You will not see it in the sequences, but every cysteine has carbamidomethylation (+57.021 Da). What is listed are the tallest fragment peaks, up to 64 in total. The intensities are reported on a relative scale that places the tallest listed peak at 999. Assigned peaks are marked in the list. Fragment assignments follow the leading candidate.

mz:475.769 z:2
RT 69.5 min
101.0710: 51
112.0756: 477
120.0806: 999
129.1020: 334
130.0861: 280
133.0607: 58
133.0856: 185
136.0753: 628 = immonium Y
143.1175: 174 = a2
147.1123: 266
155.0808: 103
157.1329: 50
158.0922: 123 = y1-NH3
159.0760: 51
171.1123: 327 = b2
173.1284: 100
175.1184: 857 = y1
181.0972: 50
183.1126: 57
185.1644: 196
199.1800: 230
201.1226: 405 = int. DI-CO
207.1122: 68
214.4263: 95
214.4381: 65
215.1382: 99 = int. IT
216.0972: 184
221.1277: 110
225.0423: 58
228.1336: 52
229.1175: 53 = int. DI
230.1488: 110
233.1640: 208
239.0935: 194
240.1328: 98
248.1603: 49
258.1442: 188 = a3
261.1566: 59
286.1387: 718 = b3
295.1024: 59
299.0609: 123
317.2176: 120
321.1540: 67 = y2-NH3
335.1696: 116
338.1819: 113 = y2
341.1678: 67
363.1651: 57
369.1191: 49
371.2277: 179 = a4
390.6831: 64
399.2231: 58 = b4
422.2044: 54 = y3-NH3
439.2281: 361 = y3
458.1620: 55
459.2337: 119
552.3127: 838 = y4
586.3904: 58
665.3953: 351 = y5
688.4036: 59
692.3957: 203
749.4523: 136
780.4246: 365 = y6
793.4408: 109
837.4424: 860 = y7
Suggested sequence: LGDIITYR
Confidence: 99%
Calculated mass: 949.5233 Da
Matched intensity: 52%
Cleavages seen: 7 of 7
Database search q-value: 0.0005
Measured neutral mass: 949.523 Da

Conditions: Peptides were produced with trypsin as the protease. Spectrometer: Q Exactive HF.